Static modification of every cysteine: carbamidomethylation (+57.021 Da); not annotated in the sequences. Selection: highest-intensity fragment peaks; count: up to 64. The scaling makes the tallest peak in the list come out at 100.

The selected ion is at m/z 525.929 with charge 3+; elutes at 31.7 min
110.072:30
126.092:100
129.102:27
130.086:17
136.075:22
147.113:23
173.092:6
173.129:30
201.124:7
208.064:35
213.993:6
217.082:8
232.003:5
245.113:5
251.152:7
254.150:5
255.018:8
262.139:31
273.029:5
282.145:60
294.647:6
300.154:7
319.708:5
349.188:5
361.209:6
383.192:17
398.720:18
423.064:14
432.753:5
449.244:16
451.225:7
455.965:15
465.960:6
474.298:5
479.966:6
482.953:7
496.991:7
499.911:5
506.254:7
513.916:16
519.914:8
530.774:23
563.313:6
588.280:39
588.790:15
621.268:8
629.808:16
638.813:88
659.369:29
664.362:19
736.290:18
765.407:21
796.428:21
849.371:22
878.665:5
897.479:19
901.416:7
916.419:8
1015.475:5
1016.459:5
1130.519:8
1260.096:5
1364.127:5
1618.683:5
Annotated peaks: immonium H at 110.07 | y1-18 at 129.10 | y1-17 at 130.09 | immonium Y at 136.08 | y1 at 147.11 | int TD at 217.08 | y2-17 at 245.11 | y2 at 262.14 | b2-18 at 282.15 | b2 at 300.15 | y3 at 361.21 | b3-18 at 383.19 | y7^2 at 398.72 | y8^2 at 449.24 | y4 at 474.30 | precursor-18^3 at 519.91 | y9^2 at 530.77 | y10^2 at 588.28 | y11-18^2 at 629.81 | y11^2 at 638.81 | y6 at 659.37 | y7 at 796.43 | y8 at 897.48
Putative peptide: (+42.01)-EKTDYTHANLVDK
Assignment confidence: confident, 99%
Bond coverage: 10 of 12 | Protein match: LRP2-binding protein (LRP2BP, Q9P2M1) | Location: 33-45 | Organism: Homo sapiens

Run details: Taxonomy: Homo sapiens. Cleaved with trypsin. Fragment ions were generated by HCD.